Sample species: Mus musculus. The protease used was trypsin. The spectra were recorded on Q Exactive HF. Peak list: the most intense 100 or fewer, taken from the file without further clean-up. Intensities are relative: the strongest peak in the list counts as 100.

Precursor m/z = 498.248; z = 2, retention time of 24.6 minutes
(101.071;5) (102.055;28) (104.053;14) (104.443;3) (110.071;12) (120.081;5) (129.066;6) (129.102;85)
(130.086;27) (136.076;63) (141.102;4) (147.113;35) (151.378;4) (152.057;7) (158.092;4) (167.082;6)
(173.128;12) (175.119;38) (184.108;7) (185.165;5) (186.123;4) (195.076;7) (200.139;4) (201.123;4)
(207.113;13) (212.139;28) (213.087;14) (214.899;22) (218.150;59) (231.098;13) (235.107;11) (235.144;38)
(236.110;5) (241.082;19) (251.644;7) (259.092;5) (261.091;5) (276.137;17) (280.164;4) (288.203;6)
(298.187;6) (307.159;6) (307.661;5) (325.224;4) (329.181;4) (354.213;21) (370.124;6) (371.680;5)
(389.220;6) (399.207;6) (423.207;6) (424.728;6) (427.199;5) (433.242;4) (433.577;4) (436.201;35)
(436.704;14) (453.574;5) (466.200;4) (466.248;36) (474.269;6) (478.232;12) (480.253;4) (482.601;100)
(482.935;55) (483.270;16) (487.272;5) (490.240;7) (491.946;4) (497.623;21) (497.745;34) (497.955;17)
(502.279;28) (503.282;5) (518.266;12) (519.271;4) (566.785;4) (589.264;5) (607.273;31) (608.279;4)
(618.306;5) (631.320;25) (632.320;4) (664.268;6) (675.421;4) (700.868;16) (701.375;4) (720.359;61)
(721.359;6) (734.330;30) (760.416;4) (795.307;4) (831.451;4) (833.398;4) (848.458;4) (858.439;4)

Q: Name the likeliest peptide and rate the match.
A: {"M[Oxidation]KLEMEAK": "99%"}

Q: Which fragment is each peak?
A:
immonium E	102.055
immonium M	104.053
y1-H2O	129.102
y1-NH3	130.086
y1	147.113
y2-H2O	200.139
y2-NH3	201.123
b2-CH4SO	212.139
y2	218.150
b2	276.137
b3-CH4SO	325.224
y3-H2O	329.181
b3	389.220
y7 2+	424.728
precursor-CH4SO 2+	466.248
y4	478.232
b4	518.266
b4 isotope	519.271
y5-H2O	589.264
y5	607.273
y5 isotope	608.279
y6	720.359
y6 isotope	721.359
y7	848.458

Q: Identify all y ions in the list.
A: y1, y2, y4, y5, y6 and y7.